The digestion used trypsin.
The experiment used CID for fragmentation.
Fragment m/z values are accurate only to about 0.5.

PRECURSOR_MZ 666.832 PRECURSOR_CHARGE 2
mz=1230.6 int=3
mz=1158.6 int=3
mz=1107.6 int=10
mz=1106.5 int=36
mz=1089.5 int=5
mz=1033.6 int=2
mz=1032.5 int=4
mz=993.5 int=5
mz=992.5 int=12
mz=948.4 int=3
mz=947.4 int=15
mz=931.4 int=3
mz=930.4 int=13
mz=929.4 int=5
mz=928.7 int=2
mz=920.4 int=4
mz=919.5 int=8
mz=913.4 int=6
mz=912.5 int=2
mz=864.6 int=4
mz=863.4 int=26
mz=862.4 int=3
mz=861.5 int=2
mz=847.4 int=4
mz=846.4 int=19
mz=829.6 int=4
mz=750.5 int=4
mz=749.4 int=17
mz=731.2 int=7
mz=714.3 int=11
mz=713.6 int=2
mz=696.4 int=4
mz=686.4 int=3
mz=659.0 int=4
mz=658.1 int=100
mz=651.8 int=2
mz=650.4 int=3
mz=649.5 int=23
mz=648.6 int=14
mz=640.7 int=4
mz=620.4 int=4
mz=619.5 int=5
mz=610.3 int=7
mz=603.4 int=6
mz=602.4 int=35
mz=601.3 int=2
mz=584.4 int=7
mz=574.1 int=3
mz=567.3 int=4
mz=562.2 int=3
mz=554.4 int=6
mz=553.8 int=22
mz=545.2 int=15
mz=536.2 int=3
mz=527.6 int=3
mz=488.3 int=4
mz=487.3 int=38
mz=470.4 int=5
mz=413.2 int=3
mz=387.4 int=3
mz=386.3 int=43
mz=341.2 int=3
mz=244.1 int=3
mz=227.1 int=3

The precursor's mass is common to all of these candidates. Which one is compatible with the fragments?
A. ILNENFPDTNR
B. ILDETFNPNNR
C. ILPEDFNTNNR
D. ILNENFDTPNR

(D)
b and y ions with a match: 13 for A, 7 for B, 7 for C and 17 for D.

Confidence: 99%
Interpreted peaks: 658.1 [p-H2O++], 386.3 [y3+], 487.3 [y4+], 1106.5 [y9+], 602.4 [y5+], 863.4 [y7+], 553.8 [y9++], 846.4 [b7+], 749.4 [y6+], 947.4 [b8+], 930.4 [b8-NH3+], 992.5 [y8+], 714.3 [b6-NH3+], 1107.6 [y9+ 13C], 919.5 [a8+], 610.3 [y10++], 603.4 [y5+ 13C], 993.5 [y8+ 13C], 929.4 [b8-H2O+], 470.4 [b4+], 1089.5 [y9-NH3+], 864.6 [y7+ 13C], 567.3 [b5-NH3+], 750.5 [y6+ 13C], 488.3 [y4+ 13C], 847.4 [b7+ 13C], 948.4 [b8+ 13C], 227.1 [b2+], 931.4 [b8-NH3+ 13C], 387.4 [y3+ 13C], 341.2 [b3+], 1158.6 [b10+]